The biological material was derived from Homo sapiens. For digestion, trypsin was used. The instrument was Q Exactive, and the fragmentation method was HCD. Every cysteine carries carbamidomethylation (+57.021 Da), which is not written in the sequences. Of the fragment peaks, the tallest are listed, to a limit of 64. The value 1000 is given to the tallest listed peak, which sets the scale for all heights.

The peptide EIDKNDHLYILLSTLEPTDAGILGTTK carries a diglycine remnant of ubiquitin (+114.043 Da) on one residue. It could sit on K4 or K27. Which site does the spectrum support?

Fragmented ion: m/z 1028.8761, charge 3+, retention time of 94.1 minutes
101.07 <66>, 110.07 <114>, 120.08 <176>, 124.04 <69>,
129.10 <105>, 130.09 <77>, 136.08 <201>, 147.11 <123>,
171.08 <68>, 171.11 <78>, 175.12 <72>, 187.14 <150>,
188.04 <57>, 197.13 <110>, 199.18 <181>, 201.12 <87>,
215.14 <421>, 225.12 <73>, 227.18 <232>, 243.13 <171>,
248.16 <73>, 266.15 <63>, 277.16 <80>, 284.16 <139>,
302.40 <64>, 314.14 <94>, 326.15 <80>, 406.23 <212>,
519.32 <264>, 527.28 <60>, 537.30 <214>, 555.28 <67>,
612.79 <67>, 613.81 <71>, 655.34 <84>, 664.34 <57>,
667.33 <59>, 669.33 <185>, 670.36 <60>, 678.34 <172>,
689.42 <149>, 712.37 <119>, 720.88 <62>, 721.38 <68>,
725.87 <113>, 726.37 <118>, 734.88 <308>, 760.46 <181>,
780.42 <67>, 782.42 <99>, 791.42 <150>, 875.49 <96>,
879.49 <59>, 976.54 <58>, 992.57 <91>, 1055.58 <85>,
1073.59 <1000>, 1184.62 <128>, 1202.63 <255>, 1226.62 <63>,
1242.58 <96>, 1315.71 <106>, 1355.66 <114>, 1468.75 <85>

The ion evidence from y5 at 519.32, b11^2 at 734.88 and y11 at 1073.59 matches a modified K4 and not a modification on K27. The modification is assigned to K4: EIDK[GG]NDHLYILLSTLEPTDAGILGTTK.

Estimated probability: 99%
Assigned peaks:
  1073.59 y11
  215.14 a2
  734.88 b11^2
  519.32 y5
  1202.63 y12
  227.18 int. IL
  537.30 y11^2
  406.23 y4
  136.08 imm(Y)
  669.33 b10-H2O^2
  199.18 int. IL-CO
  760.46 y8
  678.34 b10^2
  243.13 b2
  791.42 b12^2
  689.42 y7
  1184.62 y12-H2O
  147.11 y1
  726.37 b11-H2O^2+i
  110.07 imm(H)
  1355.66 b10
  725.87 b11-H2O^2
  1315.71 y13
  129.10 y1-H2O
  782.42 b12-H2O^2
  875.49 y9
  1242.58 b9
  314.14 int. PTD
  201.12 int. LS
  1055.58 y11-H2O
  1468.75 b11
  277.16 int. LY
  171.11 int. GI
  130.09 y1-NH3
  225.12 b2-H2O
  248.16 y2
  555.28 int. PTDAGI
  612.79 b9-H2O^2
  976.54 y10